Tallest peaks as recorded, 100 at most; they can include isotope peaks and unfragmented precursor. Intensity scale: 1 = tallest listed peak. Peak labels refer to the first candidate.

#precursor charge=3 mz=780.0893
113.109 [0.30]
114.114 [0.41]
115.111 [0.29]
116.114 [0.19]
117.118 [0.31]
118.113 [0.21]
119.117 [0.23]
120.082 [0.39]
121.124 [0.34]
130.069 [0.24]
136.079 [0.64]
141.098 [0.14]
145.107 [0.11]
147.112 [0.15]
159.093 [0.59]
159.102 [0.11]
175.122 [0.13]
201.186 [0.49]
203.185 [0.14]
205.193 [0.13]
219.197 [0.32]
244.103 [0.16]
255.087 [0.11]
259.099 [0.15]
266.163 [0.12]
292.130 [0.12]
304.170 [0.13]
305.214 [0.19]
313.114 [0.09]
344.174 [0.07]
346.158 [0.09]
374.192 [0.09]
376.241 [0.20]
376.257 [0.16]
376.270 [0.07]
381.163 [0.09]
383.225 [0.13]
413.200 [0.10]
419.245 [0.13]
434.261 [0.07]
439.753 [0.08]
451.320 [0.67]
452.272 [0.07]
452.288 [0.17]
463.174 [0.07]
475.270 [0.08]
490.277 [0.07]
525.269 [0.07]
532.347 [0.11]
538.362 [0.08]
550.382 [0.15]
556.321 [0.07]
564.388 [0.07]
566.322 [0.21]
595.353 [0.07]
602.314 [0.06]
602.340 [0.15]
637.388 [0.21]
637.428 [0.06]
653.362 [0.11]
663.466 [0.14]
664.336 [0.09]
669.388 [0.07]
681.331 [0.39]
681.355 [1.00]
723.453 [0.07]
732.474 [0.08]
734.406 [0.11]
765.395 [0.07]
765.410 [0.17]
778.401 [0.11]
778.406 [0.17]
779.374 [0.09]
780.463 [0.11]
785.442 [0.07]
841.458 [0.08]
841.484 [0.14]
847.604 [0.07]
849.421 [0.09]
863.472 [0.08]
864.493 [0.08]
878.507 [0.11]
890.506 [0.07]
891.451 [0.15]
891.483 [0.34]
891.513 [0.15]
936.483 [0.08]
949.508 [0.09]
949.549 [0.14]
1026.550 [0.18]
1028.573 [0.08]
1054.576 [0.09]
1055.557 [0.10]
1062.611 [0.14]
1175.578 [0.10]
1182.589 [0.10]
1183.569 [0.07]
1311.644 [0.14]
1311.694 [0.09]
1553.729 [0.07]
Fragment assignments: 113.109 (tag reporter), 114.114 (tag reporter), 115.111 (tag reporter), 116.114 (tag reporter), 117.118 (tag reporter), 118.113 (tag reporter), 119.117 (tag reporter), 136.079 (immonium Y), 159.093 (immonium W), 305.214 (tag ion), 451.320 (y1), 452.288 (b1), 566.322 (b2), 637.388 (y2), 653.362 (a3), 664.336 (b3-NH3), 681.355 (b3), 778.401 (b4), 841.484 (y4), 891.483 (b5), 1182.589 (b7), 1311.644 (b8)
Putative peptide: [+304.2054]-FNDPIYQEWGFWK[+304.2054] (0.99)
Mods: an iTRAQ 8-plex tag on the N-terminus and an iTRAQ 8-plex tag on K13 | Elemental formula: C100[13C]14H156N24[15N]2O27 | Precursor mass error: +17.8 ppm | Share of listed intensity explained: 41% | Bonds covered: 10 of 12 | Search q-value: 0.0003 | Precursor neutral mass: 2337.246 Da
Likely also present: [+304.2054]-APEYLALNESVIALVK[+304.2054], 3+, precursor 780.11. Ions: 550.382 (y2), 602.340 (b3), 663.466 (y3), 765.410 (b4), 1062.611 (b7)

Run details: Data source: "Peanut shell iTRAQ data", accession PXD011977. The specimen is from Arachis hypogaea. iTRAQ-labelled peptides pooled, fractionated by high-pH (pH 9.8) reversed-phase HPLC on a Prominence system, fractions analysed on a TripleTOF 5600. Protein digestion was performed with trypsin. Recorded on TripleTOF 5600.